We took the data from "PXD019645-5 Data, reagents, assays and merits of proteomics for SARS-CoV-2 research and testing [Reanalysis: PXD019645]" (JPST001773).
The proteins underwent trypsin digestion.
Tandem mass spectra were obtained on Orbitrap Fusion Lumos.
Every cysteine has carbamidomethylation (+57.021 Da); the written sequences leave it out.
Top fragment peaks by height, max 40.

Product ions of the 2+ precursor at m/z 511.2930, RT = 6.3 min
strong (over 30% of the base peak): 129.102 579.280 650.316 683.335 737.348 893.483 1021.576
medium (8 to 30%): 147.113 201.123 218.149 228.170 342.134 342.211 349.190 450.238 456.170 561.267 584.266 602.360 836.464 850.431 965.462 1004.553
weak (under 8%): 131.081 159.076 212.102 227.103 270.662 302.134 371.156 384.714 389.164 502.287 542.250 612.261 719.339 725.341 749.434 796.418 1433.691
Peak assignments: prec = 1021.576, y9 = 893.483, y8 = 836.464, y6 = 602.360, b6-NH3 = 561.267, y7 = 749.434, prec-H2O^2 = 502.287
Potential peptides:
* KGSFSALVGR [probable, 90%]
Modifications: none
Elemental formula: C45H76N14O13
Calculated mass: 1020.5716 Da
Intensity explained: 26%
Cleavages seen: 4 of 9
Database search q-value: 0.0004
Order taken from the database: S5-R10